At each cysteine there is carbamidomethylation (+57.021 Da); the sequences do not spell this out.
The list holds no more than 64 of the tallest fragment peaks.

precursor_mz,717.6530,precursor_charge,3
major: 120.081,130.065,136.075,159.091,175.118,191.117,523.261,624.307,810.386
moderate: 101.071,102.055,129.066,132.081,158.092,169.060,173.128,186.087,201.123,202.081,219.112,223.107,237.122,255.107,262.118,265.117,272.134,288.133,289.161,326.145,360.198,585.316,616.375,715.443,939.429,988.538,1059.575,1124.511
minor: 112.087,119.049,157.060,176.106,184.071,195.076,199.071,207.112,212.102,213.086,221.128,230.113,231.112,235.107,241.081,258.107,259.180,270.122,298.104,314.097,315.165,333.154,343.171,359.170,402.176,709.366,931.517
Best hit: AFNSLEDSYGQEWTYANR (prob. 99%)
Error: +1.4 ppm
Matched intensity: 75%
Bond coverage: 10 of 17
Protein match: Sodium/potassium-transporting ATPase subunit alpha (bma-eat-6, A0A0K0J331)
Position in protein: 883-900
Observed mass: 2149.937 Da
Stretches of unproven order: A1-F2, S4-Y9, G10-Q11
Labelled peaks:
m/z 120.081: immonium F
m/z 136.075: immonium Y
m/z 159.091: immonium W
m/z 624.307: y5
m/z 810.386: y6
m/z 523.261: y4
m/z 191.117: a2
m/z 175.118: y1
m/z 360.198: y3
m/z 939.429: y7
m/z 219.112: b2
m/z 237.122: internal TY-CO
m/z 101.071: immonium Q
m/z 186.087: internal GQ
m/z 272.134: y2-NH3
m/z 173.128: internal SL-CO
m/z 102.055: immonium E
m/z 289.161: y2
m/z 158.092: y1-NH3
m/z 202.081: internal NS
m/z 1124.511: y9
m/z 262.118: internal FN
m/z 201.123: internal SL
m/z 265.117: internal TY
m/z 288.133: internal WT
m/z 270.122: internal WT-H2O
m/z 184.071: internal NS-H2O
m/z 333.154: b3
m/z 235.107: internal YA
m/z 402.176: b4-H2O
m/z 258.107: internal QE
m/z 230.113: internal QE-CO
m/z 315.165: internal NSL
m/z 112.087: immonium R-NH3
m/z 343.171: y3-NH3
m/z 207.112: internal YA-CO

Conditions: The sample is from Brugia malayi. Experimental condition: material: microfilariae; time: microfilariae; treatment: PNGase F deglycosylation in 18O water; extract: total tryptic peptides (no enrichment). Digestion of the proteins employed trypsin. Instrument: Q Exactive (fragmentation by HCD).